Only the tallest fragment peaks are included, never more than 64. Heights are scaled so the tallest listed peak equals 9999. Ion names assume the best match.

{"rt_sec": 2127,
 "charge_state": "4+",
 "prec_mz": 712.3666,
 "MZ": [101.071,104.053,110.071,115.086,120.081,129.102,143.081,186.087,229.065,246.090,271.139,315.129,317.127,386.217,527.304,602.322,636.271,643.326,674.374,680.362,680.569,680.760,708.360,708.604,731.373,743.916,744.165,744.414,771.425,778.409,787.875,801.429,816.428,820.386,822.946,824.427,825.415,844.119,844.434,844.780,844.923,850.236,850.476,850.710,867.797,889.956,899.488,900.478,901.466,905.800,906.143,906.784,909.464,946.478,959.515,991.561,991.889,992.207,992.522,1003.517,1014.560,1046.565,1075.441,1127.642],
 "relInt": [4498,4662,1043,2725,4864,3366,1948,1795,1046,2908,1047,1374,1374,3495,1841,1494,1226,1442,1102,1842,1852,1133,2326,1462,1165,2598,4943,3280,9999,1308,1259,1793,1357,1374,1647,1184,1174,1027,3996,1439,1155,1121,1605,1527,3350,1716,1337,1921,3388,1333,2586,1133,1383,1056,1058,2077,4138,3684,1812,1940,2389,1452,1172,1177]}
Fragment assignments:
mz,ion
527.30,y4
674.37,y5
771.43,y6
386.22,y6(2+)
899.49,y7
1046.57,y8
824.43,y13(2+)
801.43,y19(3+)
844.12,y20(3+)
867.80,y21(3+)
905.80,y22(3+)
246.09,b2
317.13,b3
787.88,b13(2+)
129.10,y1-18
1014.56,y16-17(2+)
229.07,b2-17
315.13,AQD internal
101.07,Q immonium
104.05,M immonium
110.07,H immonium
120.08,F immonium
906.14,y22(3+) isotope
Putative peptide: MNAQDELKIRDMEILFQPFHSRK
Posterior probability: 99%
PTMs: none; Calculated monoisotopic mass: 2845.4367 Da; Matched intensity: 43%; Bond coverage: 11 of 22; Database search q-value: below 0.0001; Residues whose order the peaks leave open: D5-R10, D11-E13, H20-K23

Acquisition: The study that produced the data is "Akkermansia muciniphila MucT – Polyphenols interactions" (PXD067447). The material is from Akkermansia muciniphila ATCC BAA-835. Sample details: strain: MucT (ATCC BAA-835); material: cells; medium: basal medium; treatment: vehicle control; time: 12 h. enzyme=trypsin. Mass spectrometer: Orbitrap Exploris 480. Fragmentation method: HCD.